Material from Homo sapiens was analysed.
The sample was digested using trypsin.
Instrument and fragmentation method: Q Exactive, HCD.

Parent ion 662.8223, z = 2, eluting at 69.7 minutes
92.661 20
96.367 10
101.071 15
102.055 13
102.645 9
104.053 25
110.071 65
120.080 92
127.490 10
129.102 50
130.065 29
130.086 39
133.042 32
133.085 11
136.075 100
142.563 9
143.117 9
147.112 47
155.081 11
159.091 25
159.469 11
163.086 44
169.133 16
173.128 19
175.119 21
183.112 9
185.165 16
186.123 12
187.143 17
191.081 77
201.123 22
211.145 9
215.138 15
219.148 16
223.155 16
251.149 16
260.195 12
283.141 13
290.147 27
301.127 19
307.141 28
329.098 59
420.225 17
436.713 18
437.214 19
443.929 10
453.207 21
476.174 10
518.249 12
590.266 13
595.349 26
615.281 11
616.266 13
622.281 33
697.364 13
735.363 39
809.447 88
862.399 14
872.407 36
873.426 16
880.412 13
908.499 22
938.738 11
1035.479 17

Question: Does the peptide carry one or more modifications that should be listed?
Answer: Yep: carbamylation on the N-terminus and carbamidomethylation on C9.

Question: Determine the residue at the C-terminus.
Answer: Residue: lysine (K).

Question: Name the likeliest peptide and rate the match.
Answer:
* (+43.01)-FVYHLSDLC(+57.02)K (prob. 90%)

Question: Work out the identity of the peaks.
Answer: 110.071: imm H; 120.080: imm F; 129.102: y(1)-H2O; 130.086: y(1)-NH3; 133.042: imm C(cam); 136.075: imm Y; 147.112: y(1); 163.086: a(1); 173.128: int(LS-CO); 183.112: int(LS-H2O); 191.081: b(1); 201.123: int(LS); 223.155: int(HL-CO); 251.149: int(HL); 290.147: b(2); 301.127: int(YH); 307.141: y(2); 420.225: y(3); 436.713: y(7)(2+); 437.214: y(7)(2+) isotope; 453.207: b(3); 476.174: int(SDLC(+57.02)); 518.249: y(8)(2+); 590.266: b(4); 622.281: y(5); 735.363: y(6); 872.407: y(7); 1035.479: y(8)

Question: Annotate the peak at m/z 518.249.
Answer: The annotation at m/z 518.249 is y(8)(2+), which stands for the last 8 residues (YHLSDLCK), charge 2+.

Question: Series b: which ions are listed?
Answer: b1, b2, b3 and b4.